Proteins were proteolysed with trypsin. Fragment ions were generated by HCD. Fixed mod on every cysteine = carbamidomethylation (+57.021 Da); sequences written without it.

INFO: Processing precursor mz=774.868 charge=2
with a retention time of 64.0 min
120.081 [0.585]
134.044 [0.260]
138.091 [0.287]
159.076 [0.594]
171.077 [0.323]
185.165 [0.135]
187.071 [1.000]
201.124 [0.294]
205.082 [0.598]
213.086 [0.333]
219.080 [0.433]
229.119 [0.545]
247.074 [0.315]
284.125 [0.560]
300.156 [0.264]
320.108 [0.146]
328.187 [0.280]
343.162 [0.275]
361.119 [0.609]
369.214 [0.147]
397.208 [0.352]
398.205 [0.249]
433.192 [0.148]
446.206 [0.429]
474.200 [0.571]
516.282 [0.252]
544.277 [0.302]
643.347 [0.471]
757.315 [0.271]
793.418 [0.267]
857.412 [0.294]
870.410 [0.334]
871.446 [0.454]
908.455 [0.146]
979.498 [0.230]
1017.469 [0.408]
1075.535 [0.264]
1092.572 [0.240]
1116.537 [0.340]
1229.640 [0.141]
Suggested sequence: DMGGLPDALFVIDAD
Probability: 99%
Modified residues: none
Explained intensity: 71%
Backbone bonds with an ion: 10 of 14
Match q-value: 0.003
Explained peaks: Imm-F at 120.081, y1 at 134.044, y2-H2O at 187.071, int. ID-CO at 201.124, y2 at 205.082, int. PD at 213.086, a2 at 219.080, int. ID at 229.119, b2 at 247.074, int. PDA at 284.125, int. DAL at 300.156, y3 at 320.108, int. VID at 328.187, b4 at 361.119, int. LPDA at 397.208, y4 at 433.192, a5 at 446.206, b5 at 474.200, int. PDALF at 544.277, int. PDALFV at 643.347, b8 at 757.315, b9 at 870.410, b10 at 1017.469, y10 at 1075.535, b11 at 1116.537